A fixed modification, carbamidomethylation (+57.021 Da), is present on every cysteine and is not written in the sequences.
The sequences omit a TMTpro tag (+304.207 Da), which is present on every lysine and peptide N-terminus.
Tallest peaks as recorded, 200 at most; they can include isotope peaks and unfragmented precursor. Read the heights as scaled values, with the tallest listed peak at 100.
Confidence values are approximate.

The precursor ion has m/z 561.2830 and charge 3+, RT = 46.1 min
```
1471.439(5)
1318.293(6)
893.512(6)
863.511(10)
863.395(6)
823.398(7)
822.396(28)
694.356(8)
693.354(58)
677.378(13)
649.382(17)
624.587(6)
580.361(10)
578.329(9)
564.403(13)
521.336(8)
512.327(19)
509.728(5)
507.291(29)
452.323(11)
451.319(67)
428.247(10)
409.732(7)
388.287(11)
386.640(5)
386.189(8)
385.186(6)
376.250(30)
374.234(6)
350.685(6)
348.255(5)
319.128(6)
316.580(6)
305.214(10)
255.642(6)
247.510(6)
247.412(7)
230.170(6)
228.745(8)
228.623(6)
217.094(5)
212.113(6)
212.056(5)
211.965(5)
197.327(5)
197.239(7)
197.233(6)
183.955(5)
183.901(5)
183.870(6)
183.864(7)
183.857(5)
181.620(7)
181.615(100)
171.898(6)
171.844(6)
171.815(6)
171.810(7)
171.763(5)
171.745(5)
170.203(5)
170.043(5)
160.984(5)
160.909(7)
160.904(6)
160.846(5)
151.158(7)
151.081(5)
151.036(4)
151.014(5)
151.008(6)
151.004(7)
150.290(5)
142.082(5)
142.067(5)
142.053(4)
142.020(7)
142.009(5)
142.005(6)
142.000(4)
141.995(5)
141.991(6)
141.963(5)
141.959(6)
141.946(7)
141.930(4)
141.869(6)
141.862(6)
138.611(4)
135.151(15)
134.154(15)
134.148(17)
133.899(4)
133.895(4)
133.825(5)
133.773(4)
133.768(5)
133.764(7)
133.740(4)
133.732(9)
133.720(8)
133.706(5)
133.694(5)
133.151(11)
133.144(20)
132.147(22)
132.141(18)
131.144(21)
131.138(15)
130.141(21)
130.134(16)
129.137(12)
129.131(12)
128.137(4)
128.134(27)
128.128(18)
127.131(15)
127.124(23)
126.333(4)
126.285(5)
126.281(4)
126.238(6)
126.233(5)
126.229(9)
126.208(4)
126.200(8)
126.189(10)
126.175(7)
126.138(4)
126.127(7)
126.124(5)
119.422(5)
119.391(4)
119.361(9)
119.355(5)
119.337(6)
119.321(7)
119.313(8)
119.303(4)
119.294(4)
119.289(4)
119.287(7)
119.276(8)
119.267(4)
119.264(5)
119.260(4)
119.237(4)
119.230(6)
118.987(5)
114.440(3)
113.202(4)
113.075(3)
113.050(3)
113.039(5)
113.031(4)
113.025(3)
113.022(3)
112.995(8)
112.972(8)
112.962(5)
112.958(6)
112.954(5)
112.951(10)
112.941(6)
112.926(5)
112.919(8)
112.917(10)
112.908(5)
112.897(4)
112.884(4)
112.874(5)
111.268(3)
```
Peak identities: tag reporter 126.12; tag reporter 126.13; tag reporter 127.12; tag reporter 127.13; tag reporter 128.13; tag reporter 128.13; tag reporter 128.14; tag reporter 129.13; tag reporter 129.14; tag reporter 130.13; tag reporter 130.14; tag reporter 131.14; tag reporter 131.14; tag reporter 132.14; tag reporter 132.15; tag reporter 133.14; tag reporter 133.15; tag reporter 134.15; tag reporter 134.15; tag reporter 135.15; cleaved tag 305.21; a1 348.26; b1 376.25; y1 451.32; y1+i 452.32; b2 507.29; b3 578.33; y2 580.36; y3-H3PO4 649.38; b4 693.35; b4+i 694.36; b5 822.40; b5+i 823.40
Candidates: {"AMADELS[+79.9663]EK": "99%"}
Molecular formula: C56[13C]14H119N12[15N]4O26PS | Calculated monoisotopic mass: 1680.8291 Da | Mass error: -1.1 ppm | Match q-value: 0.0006 | Protein match: Caveolin-1 (CAV1, Q03135)

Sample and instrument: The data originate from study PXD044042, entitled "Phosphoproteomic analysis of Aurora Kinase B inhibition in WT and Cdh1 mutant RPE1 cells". Species of origin: Homo sapiens. Sample details: strain: RPE1; material: cells; tmt mix: wild type and Cdh1 mutant, barasertib and untreated. The digesting enzyme was trypsin. Fragmentation by HCD; spectra measured on Orbitrap Eclipse.